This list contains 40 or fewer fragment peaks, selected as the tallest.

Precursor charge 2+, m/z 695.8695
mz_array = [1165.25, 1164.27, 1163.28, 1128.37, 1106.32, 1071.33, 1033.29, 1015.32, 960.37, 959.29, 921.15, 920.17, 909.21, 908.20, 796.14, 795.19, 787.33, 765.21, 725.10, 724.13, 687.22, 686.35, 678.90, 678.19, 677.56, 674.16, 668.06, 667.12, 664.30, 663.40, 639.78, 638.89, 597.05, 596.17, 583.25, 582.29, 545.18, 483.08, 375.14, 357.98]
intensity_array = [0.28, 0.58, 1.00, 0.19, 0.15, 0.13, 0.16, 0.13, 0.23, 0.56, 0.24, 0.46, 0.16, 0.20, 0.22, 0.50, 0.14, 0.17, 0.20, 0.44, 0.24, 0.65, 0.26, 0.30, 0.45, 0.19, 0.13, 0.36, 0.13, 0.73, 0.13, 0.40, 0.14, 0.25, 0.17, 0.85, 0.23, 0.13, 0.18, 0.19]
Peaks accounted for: 375.14 (y3), 545.18 (y5), 638.89 (y11²⁺), 959.29 (b8), 960.37 (b8+i)
Best match: NVQFLEDIGLSR
Confidence: 90%
Elemental formula: C61H99N17O20
Calculated mass: 1389.7252 Da
From protein: Uncharacterized protein (KP509_12G024700, A0A8T2THG7)
Protein's organism: Ceratopteris richardii

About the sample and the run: The sample under study is from Ceratopteris richardii. Sample conditions: run type: fraction series; material: frond extract; extract: native extract, size exclusion chromatography. The enzyme used for digestion was trypsin. Measurements were performed with Orbitrap Fusion as the instrument. Expect fragment mass errors of up to 0.5 m/z.